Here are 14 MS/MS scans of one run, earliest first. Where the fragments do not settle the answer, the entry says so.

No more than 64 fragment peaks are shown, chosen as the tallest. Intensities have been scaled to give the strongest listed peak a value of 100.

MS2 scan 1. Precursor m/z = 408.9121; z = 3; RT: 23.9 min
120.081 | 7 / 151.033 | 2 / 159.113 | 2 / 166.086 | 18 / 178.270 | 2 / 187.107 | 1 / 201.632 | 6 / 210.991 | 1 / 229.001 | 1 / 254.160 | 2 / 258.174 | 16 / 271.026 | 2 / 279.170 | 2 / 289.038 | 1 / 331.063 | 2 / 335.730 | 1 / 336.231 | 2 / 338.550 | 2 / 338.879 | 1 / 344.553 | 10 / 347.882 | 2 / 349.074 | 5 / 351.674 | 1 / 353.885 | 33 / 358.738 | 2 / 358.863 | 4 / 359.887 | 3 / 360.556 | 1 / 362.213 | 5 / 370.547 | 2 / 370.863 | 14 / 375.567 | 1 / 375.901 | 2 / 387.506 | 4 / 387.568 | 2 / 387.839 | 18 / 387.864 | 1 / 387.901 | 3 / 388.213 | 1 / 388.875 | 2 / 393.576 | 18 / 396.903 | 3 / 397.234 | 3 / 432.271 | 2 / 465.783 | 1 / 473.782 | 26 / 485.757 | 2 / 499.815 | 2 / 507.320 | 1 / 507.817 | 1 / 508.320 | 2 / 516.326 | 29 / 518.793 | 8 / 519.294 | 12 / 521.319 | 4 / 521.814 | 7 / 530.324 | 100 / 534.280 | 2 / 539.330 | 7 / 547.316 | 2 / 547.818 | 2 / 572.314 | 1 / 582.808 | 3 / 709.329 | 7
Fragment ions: {"imm. F": 120.081, "y1": 166.086, "y2": 279.170, "b5++": 358.738, "y6++": 397.234, "b3": 432.271, "b7++": 473.782, "b8-H2O++": 521.319, "b8-NH3++": 521.814, "b8++": 530.324}
Match: RFKKRTELF
Assignment confidence: 98%
Explained intensity: 40%
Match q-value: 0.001
Species: Homo sapiens

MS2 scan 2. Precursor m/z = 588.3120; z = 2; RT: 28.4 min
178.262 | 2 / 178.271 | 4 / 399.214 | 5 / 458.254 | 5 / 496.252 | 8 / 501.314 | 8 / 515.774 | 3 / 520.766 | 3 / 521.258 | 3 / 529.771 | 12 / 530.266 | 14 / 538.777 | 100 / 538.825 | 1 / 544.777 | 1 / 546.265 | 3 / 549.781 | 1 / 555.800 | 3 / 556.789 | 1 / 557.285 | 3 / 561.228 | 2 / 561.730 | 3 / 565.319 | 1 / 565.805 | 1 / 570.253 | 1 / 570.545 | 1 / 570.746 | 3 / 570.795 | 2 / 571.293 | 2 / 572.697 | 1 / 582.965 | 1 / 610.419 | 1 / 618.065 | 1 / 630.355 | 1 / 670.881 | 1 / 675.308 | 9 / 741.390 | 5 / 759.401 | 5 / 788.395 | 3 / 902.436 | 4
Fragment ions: {"b3-H2O": 399.214, "y7++": 458.254, "y4": 501.314, "b8-H2O++": 520.766, "b8-NH3++": 521.258, "b8++": 529.771, "b4": 546.265, "y5": 630.355, "b5": 675.308, "y6-H2O": 741.390, "y6": 759.401, "b6": 788.395, "b7": 902.436}
Match: YPREEINRV
Assignment confidence: 99%
Explained intensity: 29%
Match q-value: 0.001
Species: Homo sapiens

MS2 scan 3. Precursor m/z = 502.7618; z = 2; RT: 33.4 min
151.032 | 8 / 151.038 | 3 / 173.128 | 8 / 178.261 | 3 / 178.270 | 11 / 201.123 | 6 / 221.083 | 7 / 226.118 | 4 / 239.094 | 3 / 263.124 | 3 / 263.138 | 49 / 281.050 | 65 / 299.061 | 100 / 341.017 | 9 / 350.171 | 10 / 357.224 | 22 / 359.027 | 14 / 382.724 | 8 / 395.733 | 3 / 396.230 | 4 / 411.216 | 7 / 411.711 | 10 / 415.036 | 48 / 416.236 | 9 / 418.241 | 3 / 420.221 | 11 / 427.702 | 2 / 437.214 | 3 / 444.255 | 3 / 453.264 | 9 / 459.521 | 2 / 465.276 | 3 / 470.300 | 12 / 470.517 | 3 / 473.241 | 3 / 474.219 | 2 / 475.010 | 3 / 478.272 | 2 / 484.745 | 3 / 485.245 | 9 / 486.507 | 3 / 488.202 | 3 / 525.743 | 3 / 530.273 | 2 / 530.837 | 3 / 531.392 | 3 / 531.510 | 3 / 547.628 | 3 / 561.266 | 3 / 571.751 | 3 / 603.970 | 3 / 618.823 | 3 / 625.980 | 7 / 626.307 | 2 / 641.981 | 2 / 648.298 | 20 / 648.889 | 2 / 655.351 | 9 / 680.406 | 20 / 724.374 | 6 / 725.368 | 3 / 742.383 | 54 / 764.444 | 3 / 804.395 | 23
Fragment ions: {"a2": 173.128, "b2": 201.123, "y2": 263.138, "y3": 350.171, "b3": 357.224, "b8-H2O++": 411.216, "b8-NH3++": 411.711, "b8++": 420.221, "b4": 444.255, "y5": 561.266, "y6": 648.298, "b6": 655.351, "b7-H2O": 724.374, "b7": 742.383, "y7": 804.395}
Match: TVRSPNSPF
Assignment confidence: 99%
Explained intensity: 36%
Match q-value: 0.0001
Species: Homo sapiens

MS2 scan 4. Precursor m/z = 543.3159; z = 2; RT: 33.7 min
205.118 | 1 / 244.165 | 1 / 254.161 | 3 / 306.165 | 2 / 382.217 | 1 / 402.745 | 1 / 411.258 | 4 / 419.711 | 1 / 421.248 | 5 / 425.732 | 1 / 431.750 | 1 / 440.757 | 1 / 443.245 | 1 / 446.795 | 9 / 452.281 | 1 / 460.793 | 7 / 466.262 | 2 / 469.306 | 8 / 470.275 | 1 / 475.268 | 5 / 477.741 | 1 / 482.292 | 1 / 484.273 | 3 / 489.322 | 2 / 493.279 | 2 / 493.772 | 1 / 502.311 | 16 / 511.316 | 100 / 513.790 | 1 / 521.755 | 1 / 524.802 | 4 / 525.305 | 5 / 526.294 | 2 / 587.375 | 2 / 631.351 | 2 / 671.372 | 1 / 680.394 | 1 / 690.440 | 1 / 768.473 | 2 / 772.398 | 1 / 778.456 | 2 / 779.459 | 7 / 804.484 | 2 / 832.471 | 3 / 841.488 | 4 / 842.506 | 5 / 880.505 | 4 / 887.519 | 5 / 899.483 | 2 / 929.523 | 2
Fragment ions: {"b2": 254.161, "b7-NH3++": 402.745, "b7++": 411.258, "b8-NH3++": 452.281, "b8++": 460.793, "precursor-CH4SO++": 511.316, "b6-NH3": 690.440, "y7-CH4SO": 768.473, "b7-NH3": 804.484, "y7": 832.471, "y8": 929.523}
Match: RPRLALNVM(+15.99)
Assignment confidence: 90%
Explained intensity: 52%
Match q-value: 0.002
Species: Homo sapiens

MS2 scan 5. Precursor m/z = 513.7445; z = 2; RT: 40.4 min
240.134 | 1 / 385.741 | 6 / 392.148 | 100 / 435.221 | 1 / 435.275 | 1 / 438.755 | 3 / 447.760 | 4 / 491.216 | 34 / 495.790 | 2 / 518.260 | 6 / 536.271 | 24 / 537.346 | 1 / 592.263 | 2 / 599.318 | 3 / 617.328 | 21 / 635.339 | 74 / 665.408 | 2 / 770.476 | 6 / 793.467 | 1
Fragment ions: {"y3": 392.148, "b4": 435.221, "y4": 491.216, "b5-H2O": 518.260, "b5": 536.271, "y5": 592.263, "b6-H2O": 617.328, "b6": 635.339}
Match: VYTATVPEM(+15.99)
Assignment confidence: 90%
Explained intensity: 90%
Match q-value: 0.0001
Species: Homo sapiens

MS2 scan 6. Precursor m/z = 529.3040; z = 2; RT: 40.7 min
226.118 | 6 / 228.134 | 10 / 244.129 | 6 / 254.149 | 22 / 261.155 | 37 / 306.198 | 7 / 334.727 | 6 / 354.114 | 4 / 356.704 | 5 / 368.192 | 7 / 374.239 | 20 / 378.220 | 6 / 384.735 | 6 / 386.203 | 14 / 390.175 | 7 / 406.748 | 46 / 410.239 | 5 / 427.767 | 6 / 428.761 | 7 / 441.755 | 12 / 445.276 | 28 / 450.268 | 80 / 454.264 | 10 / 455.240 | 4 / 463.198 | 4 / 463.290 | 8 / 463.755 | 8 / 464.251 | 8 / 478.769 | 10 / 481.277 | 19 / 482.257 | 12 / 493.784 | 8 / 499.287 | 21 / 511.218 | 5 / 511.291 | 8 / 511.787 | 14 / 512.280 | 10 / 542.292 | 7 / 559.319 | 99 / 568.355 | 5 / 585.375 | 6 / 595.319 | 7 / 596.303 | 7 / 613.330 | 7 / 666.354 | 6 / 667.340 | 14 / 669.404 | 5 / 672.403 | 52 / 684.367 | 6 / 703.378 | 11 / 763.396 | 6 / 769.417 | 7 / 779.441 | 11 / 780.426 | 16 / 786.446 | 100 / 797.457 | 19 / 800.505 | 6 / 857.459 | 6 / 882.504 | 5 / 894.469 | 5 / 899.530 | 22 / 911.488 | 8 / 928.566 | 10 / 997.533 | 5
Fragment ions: {"internal IN": 228.134, "y2-NH3": 244.129, "b3-H2O": 254.149, "y2": 261.155, "b4-H2O": 368.192, "y3": 374.239, "b4": 386.203, "y8-NH3++": 441.755, "y4": 445.276, "y8++": 450.268, "b5-H2O": 481.277, "b5-NH3": 482.257, "y9++": 493.784, "b5": 499.287, "y5-NH3": 542.292, "y5": 559.319, "b6-H2O": 595.319, "b6-NH3": 596.303, "b6": 613.330, "b7-H2O": 666.354, "b7-NH3": 667.340, "y6": 672.403, "b7": 684.367, "y7-NH3": 769.417, "b8-H2O": 779.441, "b8-NH3": 780.426, "y7": 786.446, "b8": 797.457, "y8-NH3": 882.504, "b9-NH3": 894.469, "y8": 899.530, "b9": 911.488}
Match: ASINLNAINK
Assignment confidence: 99%
Explained intensity: 73%
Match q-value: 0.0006
Species: Homo sapiens

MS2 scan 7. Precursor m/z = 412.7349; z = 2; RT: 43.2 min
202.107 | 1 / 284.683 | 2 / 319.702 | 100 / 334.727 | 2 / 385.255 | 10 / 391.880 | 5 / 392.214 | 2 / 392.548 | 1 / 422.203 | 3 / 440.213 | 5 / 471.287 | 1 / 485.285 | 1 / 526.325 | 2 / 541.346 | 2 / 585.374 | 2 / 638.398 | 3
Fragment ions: {"y6++": 319.702, "y3": 385.255, "b5-H2O": 422.203, "b5": 440.213, "y5": 541.346, "y6": 638.398}
Match: DAPGVPRI
Assignment confidence: 55%
Other contenders: DAPGVPLR [35%]
More than one peptide fits the precursor and some of the fragments.

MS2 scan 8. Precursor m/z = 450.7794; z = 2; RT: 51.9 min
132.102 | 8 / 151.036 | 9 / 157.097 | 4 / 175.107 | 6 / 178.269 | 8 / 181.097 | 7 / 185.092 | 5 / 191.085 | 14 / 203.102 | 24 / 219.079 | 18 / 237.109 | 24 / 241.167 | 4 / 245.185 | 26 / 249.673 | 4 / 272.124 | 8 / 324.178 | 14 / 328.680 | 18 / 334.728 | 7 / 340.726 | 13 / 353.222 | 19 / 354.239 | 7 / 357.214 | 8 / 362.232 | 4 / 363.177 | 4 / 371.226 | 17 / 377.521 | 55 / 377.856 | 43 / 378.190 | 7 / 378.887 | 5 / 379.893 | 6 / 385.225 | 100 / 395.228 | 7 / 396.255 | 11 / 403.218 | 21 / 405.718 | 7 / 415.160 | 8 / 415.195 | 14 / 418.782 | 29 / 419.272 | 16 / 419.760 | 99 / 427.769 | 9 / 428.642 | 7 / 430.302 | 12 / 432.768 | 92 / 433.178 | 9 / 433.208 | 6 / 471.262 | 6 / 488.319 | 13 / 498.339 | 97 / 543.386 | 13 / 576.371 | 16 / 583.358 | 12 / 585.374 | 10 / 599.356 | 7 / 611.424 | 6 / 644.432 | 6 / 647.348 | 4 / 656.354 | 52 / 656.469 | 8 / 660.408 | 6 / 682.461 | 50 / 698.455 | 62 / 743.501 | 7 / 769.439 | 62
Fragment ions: {"y1": 132.102, "a2": 175.107, "b2-H2O": 185.092, "b2": 203.102, "y4++": 249.673, "b3-H2O": 272.124, "y6-H2O++": 340.726, "b4": 403.218, "y4": 498.339, "y5": 611.424, "y6": 698.455}
Match: TTSIPLRL
Assignment confidence: 95%
Explained intensity: 20%
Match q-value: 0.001
Species: Homo sapiens

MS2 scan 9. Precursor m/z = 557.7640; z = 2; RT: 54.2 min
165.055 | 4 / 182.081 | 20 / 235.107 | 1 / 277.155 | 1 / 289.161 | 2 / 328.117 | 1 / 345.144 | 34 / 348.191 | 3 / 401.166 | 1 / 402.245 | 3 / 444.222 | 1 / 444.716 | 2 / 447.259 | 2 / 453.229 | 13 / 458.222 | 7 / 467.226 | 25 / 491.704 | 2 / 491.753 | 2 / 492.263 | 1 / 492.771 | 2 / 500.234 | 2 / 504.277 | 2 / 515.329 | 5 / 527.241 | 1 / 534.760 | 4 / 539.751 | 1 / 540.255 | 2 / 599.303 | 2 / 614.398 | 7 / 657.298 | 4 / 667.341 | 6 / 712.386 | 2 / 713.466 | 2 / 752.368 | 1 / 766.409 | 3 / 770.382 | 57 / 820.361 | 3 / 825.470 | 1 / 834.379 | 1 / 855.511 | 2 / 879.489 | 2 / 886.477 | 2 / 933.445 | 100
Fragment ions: {"y1": 182.081, "internal SF": 235.107, "internal LY": 277.155, "y2": 345.144, "internal SFL": 348.191, "b8++": 467.226, "b6": 657.298, "b7-H2O": 752.368, "b7": 770.382, "b8": 933.445}
Match: AVHDSFLYY
Assignment confidence: 90%
Explained intensity: 73%
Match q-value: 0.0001
Species: Homo sapiens

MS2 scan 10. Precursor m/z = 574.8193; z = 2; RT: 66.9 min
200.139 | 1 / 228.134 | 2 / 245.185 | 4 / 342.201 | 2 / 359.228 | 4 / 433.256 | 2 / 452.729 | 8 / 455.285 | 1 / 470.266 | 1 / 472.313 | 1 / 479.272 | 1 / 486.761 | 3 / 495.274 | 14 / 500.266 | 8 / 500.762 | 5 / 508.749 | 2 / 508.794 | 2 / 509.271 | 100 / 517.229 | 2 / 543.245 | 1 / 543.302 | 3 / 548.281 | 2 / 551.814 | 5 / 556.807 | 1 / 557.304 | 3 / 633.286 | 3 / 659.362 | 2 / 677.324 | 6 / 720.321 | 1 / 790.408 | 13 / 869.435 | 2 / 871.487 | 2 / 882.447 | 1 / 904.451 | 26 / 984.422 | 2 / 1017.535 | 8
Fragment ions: {"internal IN-CO": 200.139, "internal IN": 228.134, "y2": 245.185, "y3-NH3": 342.201, "y3": 359.228, "b3": 433.256, "b7++": 452.729, "y4-NH3": 455.285, "y4": 472.313, "b8-H2O++": 500.266, "b8-NH3++": 500.762, "b8++": 509.271, "b4": 548.281, "b5": 677.324, "b6": 790.408, "b7": 904.451, "b8": 1017.535}
Match: RYLDEINLL
Assignment confidence: 99%
Explained intensity: 79%
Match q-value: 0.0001
Species: Homo sapiens

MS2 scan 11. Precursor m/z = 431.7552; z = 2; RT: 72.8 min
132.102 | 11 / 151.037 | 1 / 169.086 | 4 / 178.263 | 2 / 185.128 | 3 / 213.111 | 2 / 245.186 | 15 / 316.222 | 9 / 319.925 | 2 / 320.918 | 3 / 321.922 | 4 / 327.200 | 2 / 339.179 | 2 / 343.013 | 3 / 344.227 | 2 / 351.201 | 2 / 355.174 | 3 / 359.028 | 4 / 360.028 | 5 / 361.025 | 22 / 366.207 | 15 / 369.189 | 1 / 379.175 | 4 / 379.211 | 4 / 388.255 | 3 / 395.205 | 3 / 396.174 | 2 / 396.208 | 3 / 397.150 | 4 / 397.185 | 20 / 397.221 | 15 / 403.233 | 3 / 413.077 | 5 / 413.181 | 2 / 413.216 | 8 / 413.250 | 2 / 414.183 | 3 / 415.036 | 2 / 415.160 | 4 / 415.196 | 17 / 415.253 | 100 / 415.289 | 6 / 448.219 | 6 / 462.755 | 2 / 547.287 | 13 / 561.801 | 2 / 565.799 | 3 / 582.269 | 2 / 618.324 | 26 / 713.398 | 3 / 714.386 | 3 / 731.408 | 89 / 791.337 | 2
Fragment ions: {"y1": 132.102, "y2": 245.186, "y3": 316.222, "y4": 415.289, "b4": 448.219, "b5": 547.287, "b6": 618.324, "b7-H2O": 713.398, "b7-NH3": 714.386, "b7": 731.408}
Match: TAFQVAII
Assignment confidence: 95%
Explained intensity: 38%
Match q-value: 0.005
Species: Homo sapiens

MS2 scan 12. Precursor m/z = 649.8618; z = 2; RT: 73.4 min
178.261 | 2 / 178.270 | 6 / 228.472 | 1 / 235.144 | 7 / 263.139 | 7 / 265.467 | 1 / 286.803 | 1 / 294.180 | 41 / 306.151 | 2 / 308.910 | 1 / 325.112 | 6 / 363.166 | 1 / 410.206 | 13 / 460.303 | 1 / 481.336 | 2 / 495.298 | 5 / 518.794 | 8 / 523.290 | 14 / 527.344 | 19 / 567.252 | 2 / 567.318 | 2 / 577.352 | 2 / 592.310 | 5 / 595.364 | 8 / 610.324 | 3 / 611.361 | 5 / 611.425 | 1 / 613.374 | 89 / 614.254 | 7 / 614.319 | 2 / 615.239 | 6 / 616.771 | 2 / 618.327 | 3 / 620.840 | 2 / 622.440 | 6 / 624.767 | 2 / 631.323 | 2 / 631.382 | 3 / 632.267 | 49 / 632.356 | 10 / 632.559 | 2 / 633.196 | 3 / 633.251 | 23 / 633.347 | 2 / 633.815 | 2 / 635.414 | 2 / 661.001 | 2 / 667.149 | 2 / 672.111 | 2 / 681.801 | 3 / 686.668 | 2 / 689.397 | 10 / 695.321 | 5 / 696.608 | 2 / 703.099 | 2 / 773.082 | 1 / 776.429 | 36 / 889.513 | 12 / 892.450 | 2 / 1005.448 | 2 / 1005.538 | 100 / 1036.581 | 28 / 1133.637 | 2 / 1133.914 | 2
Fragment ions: {"a2": 235.144, "b2": 263.139, "y2": 294.180, "b3": 410.206, "a4": 495.298, "y9++": 518.794, "b4": 523.290, "b10++": 567.318, "b5-H2O": 592.310, "b5": 610.324, "y6": 689.397, "y7": 776.429, "y8": 889.513, "b8": 892.450, "b9": 1005.538, "y9": 1036.581, "b10": 1133.637}
Match: VYFISPQGLKF
Assignment confidence: 99%
Explained intensity: 49%
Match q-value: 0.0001
Species: Homo sapiens

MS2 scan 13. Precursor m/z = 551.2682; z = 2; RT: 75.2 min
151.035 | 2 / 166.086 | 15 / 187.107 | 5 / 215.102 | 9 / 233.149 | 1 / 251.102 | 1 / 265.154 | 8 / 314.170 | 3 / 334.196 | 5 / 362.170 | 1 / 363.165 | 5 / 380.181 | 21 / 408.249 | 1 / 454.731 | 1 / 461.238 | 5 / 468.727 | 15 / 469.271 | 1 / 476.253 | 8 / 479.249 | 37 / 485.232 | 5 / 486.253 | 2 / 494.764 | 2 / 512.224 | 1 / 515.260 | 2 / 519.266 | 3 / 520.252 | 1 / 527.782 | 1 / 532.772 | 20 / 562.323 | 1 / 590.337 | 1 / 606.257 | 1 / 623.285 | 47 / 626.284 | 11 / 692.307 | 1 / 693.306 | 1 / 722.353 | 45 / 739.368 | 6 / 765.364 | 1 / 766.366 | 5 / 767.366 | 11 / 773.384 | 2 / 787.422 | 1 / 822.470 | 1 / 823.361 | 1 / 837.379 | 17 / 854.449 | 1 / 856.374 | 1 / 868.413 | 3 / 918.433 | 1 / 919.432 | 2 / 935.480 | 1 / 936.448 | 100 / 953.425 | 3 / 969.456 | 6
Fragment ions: {"y1": 166.086, "internal VD-CO": 187.107, "internal VD": 215.102, "y2": 265.154, "internal VDV": 314.170, "y3-H2O": 362.170, "b3": 363.165, "y3": 380.181, "y4-H2O": 461.238, "b4": 476.253, "y4": 479.249, "precursor-CH4SO++": 519.266, "b5-NH3": 606.257, "b5": 623.285, "y5": 626.284, "b6": 722.353, "y6": 739.368, "b7-CH4SO": 773.384, "b7": 837.379, "b8-H2O": 918.433, "b8": 936.448}
Match: AYQLM(+15.99)VDVF
Assignment confidence: 99%
Explained intensity: 77%
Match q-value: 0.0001
Species: Homo sapiens

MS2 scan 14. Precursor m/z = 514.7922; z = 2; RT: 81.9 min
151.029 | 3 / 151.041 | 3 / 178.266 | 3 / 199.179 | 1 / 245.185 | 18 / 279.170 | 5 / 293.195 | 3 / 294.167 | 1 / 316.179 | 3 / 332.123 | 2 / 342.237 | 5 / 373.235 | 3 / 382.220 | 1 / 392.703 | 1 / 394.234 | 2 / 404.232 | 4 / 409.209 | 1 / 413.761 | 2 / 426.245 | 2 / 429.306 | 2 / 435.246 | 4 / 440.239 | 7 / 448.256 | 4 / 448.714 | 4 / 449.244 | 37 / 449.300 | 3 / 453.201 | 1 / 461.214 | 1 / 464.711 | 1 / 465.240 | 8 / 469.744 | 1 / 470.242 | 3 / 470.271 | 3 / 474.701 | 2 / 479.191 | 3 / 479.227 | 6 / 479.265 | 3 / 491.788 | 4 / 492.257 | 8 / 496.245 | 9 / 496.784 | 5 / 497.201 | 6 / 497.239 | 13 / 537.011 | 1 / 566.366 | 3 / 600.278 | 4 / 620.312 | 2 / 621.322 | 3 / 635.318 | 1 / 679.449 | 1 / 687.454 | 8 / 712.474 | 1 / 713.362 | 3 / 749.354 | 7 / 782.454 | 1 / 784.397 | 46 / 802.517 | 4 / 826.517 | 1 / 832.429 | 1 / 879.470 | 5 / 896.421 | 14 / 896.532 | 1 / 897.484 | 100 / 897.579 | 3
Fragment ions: {"y2": 245.185, "b3-H2O": 332.123, "b7++": 392.703, "y7++": 413.761, "y4": 429.306, "b8-H2O++": 440.239, "b8++": 449.244, "y5": 566.366, "b5": 600.278, "y6": 679.449, "b6": 713.362, "b7": 784.397, "y7": 826.517, "b8-H2O": 879.470, "b8": 897.484}
Match: DSFLHLAII
Assignment confidence: 99%
Explained intensity: 56%
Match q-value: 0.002
Species: Homo sapiens

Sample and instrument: The sample originates from Homo sapiens. Sample conditions: extract: HLA ligand immunoaffinity purification; method: Orbitrap Fusion Lumos DDA. No digest: the peptides were measured without adding a protease. Fragment ions were generated by CID.